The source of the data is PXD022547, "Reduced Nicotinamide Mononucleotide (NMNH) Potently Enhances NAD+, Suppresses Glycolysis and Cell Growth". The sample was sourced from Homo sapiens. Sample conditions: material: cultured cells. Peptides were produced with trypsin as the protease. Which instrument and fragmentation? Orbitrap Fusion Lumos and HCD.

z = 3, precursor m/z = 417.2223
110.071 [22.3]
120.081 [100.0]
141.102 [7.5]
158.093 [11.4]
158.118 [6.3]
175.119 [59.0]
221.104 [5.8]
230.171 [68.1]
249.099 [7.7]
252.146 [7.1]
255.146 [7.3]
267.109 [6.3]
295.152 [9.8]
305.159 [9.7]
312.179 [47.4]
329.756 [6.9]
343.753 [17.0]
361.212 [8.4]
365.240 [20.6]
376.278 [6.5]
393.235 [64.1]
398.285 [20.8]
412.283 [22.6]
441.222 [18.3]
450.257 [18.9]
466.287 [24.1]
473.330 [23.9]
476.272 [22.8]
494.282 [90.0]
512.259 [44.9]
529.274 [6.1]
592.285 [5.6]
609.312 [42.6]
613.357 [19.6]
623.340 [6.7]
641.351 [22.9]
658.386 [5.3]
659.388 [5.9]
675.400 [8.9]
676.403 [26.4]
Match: [TMT6plex]-YTFPAEHR
Chance of being right: 99%
Molecular formula: C55[13C]4H85N14[15N]O15; Monoisotopic mass: 1248.6454 Da; Share of listed intensity explained: 78%; Bonds covered: 7 of 7; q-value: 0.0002; Source protein: Guanine deaminase (GDA, Q9Y2T3); Location: 106-113; Neutral mass: 1248.645 Da; Stretches of unproven order: none
Fragment ions:
H immonium: 110.071
F immonium: 120.081
y1-NH3: 158.093
y1: 175.119
intact tag: 230.171
int. EH-H2O: 249.099
int. EH: 267.109
y2-NH3: 295.152
y5 2+: 305.159
y2: 312.179
a1: 365.240
b1: 393.235
y3: 441.222
a2: 466.287
b2-H2O: 476.272
b2: 494.282
y4: 512.259
b7-H2O 2+: 529.274
y5-NH3: 592.285
y5: 609.312
a3: 613.357
b3-H2O: 623.340
b3: 641.351